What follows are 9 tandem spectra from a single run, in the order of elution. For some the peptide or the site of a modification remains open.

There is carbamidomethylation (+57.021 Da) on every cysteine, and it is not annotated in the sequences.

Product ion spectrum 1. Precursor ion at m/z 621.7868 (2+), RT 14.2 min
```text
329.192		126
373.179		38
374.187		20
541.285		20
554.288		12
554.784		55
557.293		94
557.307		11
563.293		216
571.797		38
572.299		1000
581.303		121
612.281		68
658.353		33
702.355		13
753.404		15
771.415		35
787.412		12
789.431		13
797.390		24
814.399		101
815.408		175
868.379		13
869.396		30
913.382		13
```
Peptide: no confident match

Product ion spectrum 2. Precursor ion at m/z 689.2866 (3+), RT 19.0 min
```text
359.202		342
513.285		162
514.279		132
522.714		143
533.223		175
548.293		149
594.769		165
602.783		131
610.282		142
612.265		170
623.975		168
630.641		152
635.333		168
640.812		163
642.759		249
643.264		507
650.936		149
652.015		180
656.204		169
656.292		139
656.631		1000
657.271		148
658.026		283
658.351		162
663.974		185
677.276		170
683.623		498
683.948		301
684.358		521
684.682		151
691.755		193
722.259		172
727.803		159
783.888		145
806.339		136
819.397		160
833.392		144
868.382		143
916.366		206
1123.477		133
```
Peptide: unknown

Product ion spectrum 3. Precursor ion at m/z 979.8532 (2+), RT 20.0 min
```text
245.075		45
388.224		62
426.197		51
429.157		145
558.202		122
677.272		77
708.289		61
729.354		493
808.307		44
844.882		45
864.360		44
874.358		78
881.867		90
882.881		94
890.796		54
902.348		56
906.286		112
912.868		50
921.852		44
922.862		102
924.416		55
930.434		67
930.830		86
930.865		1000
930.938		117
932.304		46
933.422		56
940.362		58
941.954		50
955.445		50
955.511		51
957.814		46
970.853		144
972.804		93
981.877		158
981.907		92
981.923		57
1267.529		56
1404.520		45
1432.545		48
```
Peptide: no peptide assigned

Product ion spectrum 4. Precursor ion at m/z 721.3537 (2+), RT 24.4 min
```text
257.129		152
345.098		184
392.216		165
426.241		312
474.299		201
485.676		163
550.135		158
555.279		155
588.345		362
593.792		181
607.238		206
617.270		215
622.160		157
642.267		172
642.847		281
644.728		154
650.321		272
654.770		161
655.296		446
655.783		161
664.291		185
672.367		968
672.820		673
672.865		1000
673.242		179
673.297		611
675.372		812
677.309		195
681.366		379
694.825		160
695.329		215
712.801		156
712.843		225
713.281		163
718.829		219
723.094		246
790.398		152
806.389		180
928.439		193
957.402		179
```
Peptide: S[Phospho]RSLSASPALGSTK
Confidence: unlikely, 30%
Also possible: SRSLS[Phospho]ASPALGSTK (unlikely, 15%); SRSLSAS[Phospho]PALGSTK (unlikely, 10%); SRS[Phospho]LSASPALGSTK (unlikely, 5%); something else (possible, 40%)
The peaks do not settle the modification site.
Matched peaks for the leading candidate:
- y_4, 392.216
- b_4-98, 426.241
- b_6-18, 664.291
- prec-98(2+), 672.367
- prec-98(2+) 13C, 672.865
- prec-17(2+), 712.843

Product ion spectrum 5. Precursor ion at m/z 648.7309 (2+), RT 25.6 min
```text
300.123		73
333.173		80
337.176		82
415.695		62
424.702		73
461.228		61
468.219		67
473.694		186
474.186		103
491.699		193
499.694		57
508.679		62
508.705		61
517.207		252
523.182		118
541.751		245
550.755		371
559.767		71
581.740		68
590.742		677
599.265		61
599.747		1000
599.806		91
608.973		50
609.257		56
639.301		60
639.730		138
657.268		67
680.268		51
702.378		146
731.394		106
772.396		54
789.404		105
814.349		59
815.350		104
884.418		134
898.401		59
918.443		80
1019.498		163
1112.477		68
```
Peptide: unassigned

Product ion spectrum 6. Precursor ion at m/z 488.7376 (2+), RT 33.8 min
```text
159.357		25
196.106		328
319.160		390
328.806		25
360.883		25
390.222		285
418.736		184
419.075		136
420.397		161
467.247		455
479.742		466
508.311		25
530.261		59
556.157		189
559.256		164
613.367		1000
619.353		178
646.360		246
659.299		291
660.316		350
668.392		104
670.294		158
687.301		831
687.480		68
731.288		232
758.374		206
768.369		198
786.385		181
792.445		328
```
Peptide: GKNDGSVGDK
Confidence: possible, 45%
Also possible: something else (possible, 55%)
Matched peaks:
- y_3, 319.160
- prec-18(2+), 479.742
- b_6, 559.256
- y_7-18, 659.299

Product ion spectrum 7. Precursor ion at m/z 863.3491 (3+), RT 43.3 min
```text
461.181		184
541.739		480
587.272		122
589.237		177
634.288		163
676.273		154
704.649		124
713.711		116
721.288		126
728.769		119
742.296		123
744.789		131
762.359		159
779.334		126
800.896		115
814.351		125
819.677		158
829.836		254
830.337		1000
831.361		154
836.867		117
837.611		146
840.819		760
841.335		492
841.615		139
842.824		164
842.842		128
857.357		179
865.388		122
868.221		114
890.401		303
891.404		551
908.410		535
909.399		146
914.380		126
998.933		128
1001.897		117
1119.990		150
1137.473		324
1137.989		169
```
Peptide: unassigned

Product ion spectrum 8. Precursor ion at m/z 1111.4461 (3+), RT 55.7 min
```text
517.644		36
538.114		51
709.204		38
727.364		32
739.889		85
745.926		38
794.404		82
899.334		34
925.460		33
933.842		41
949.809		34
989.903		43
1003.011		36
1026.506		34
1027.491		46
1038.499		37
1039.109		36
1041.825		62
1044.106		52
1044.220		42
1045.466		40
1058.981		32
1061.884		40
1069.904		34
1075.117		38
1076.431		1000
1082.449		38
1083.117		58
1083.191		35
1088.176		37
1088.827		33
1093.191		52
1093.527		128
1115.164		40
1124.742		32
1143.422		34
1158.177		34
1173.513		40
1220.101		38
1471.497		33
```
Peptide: none found

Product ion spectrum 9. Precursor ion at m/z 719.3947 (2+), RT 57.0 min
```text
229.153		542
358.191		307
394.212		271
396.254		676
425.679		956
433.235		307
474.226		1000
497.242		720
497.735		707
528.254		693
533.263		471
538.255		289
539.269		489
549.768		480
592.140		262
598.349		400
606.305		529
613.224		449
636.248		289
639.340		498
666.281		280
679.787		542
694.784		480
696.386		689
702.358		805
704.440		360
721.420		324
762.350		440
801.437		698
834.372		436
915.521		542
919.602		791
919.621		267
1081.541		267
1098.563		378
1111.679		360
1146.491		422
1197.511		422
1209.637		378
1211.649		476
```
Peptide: unidentified

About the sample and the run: The sample was sourced from Homo sapiens. The enzyme used for digestion was trypsin. Acquisition was done on autoflex.